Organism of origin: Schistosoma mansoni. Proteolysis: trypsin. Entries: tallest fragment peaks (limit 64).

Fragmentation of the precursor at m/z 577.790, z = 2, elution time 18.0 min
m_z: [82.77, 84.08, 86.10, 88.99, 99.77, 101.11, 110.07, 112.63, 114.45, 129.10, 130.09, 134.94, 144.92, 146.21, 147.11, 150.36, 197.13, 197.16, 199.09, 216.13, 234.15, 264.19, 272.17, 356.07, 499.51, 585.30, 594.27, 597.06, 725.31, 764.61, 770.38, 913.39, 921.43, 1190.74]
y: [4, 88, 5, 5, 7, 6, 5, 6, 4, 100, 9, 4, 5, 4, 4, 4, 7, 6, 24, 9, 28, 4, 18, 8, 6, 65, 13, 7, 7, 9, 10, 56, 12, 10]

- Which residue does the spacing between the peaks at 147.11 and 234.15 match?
  They sit 87.04 apart, and that matches serine (S) (residue mass 87.03).

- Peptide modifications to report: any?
  No, none.

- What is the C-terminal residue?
  Lysine, i.e. K.

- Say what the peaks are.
  147.11 y1+ +K, 234.15 y2+ +S, 594.27 y6+, 725.31 y7+ +M, 913.39 y9+ +ST, 921.43 b9+, 129.10 y1-H2O+, 130.09 y1-NH3+, 216.13 y2-H2O+, 101.11 a1+, 84.08 immonium K-NH3, 86.10 immonium L/I

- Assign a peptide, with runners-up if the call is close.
  KLSTMASSDSK
Confidence in the match: 99%